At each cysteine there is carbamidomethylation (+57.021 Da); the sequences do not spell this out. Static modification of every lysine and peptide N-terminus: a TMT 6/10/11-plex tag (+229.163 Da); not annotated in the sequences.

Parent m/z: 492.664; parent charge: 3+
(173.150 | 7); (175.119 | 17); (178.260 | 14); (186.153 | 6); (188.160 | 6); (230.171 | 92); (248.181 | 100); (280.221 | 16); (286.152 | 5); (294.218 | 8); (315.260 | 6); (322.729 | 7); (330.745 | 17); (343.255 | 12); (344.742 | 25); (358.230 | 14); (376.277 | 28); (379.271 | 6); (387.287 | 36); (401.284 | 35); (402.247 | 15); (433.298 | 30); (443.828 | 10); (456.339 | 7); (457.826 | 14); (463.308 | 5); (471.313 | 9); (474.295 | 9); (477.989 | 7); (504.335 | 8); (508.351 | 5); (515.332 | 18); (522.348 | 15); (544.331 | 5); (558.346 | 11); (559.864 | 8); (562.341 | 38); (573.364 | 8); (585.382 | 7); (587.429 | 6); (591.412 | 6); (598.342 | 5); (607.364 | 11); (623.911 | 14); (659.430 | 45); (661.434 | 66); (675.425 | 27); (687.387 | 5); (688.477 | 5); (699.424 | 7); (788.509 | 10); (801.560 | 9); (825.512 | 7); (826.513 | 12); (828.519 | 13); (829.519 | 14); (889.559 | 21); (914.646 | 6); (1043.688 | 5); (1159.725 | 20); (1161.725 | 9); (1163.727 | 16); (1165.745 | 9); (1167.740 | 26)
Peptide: KTLIEGK
Match confidence: 0.99
Chemical formula: C59[13C]12H125N12[15N]3O17 | Share of listed intensity explained: 36% | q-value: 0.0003 | Neutral mass: 1474.970 Da
Annotation:
(173.150 | 7) <?>; (175.119 | 17) <?>; (178.260 | 14) <?>; (186.153 | 6) <?>; (188.160 | 6) <?>; (230.171 | 92) <intact tag>; (248.181 | 100) <?>; (280.221 | 16) <?>; (286.152 | 5) <?>; (294.218 | 8) <b1(2+)>; (315.260 | 6) <?>; (322.729 | 7) <?>; (330.745 | 17) <?>; (343.255 | 12) <?>; (344.742 | 25) <b2(2+)>; (358.230 | 14) <?>; (376.277 | 28) <y1>; (379.271 | 6) <?>; (387.287 | 36) <?>; (401.284 | 35) <b3(2+)>; (402.247 | 15) <?>; (433.298 | 30) <y2>; (443.828 | 10) <?>; (456.339 | 7) <?>; (457.826 | 14) <b4(2+)>; (463.308 | 5) <?>; (471.313 | 9) <?>; (474.295 | 9) <?>; (477.989 | 7) <?>; (504.335 | 8) <?>; (508.351 | 5) <?>; (515.332 | 18) <?>; (522.348 | 15) <b5(2+)>; (544.331 | 5) <y3-H2O>; (558.346 | 11) <?>; (559.864 | 8) <?>; (562.341 | 38) <y3>; (573.364 | 8) <?>; (585.382 | 7) <?>; (587.429 | 6) <b1>; (591.412 | 6) <?>; (598.342 | 5) <?>; (607.364 | 11) <?>; (623.911 | 14) <?>; (659.430 | 45) <?>; (661.434 | 66) <?>; (675.425 | 27) <y4>; (687.387 | 5) <?>; (688.477 | 5) <b2>; (699.424 | 7) <?>; (788.509 | 10) <y5>; (801.560 | 9) <b3>; (825.512 | 7) <?>; (826.513 | 12) <?>; (828.519 | 13) <?>; (829.519 | 14) <?>; (889.559 | 21) <y6>; (914.646 | 6) <b4>; (1043.688 | 5) <b5>; (1159.725 | 20) <?>; (1161.725 | 9) <?>; (1163.727 | 16) <?>; (1165.745 | 9) <?>; (1167.740 | 26) <?>

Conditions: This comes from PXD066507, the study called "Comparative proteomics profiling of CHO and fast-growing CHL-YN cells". Species: Cricetulus griseus. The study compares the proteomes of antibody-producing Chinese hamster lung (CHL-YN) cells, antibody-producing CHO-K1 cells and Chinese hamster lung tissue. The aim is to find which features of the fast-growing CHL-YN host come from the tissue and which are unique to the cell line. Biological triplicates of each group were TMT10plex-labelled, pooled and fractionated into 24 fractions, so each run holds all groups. The proteins had been digested by trypsin. Instrument used: Orbitrap Fusion Lumos. Fragmentation used: HCD.